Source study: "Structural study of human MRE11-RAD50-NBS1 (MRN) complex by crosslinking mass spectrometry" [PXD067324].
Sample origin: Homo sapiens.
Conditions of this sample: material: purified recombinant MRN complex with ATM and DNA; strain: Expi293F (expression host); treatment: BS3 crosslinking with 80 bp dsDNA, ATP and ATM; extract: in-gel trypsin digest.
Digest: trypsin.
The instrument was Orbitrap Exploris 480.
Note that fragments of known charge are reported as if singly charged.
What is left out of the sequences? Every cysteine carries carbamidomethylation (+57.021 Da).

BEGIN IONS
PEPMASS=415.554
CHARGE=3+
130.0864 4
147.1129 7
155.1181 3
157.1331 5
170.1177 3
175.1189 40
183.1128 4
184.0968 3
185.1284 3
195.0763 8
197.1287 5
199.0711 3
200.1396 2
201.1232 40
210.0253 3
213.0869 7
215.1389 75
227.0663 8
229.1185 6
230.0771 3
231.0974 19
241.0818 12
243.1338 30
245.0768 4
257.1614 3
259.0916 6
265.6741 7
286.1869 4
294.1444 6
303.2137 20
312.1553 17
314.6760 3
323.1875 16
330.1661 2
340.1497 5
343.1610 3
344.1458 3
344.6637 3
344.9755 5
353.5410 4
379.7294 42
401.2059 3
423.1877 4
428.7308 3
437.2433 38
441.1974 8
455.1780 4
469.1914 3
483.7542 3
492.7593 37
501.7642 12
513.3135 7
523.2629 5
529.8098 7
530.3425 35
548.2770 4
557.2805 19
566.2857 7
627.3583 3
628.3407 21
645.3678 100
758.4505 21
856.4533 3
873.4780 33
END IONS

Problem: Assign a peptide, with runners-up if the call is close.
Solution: LEEN(+0.98)IDNIKR
Estimated confidence: 99%

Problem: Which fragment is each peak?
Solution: 645.3678 is y5 | 215.1389 is a2 | 379.7294 is y6++ | 175.1189 is y1 | 201.1232 is internal-N(+0.98)I-CO | 437.2433 is y7++ | 492.7593 is y8-H2O++ | 530.3425 is y4 | 873.4780 is y7 | 243.1338 is b2 | 758.4505 is y6 | 628.3407 is y5-NH3 | 303.2137 is y2 | 557.2805 is y9-H2O++ | 231.0974 is internal-EE-CO | 323.1875 is y5++ | 501.7642 is y8++ | 241.0818 is internal-EE-H2O | 227.0663 is internal-EN(+0.98)-H2O | 566.2857 is y9++ | 513.3135 is y4-NH3 | 265.6741 is y4++ | 259.0916 is internal-EE | 229.1185 is internal-N(+0.98)I | 245.0768 is internal-EN(+0.98) | 286.1869 is y2-NH3 | 856.4533 is y7-NH3 | 230.0771 is internal-DN | 469.1914 is b4-H2O | 344.1458 is internal-N(+0.98)ID | 627.3583 is y5-H2O | 428.7308 is y7-NH3++ | 257.1614 is y4-NH3++ | 343.1610 is internal-IDN | 314.6760 is y5-NH3++ | 200.1396 is y3-NH3++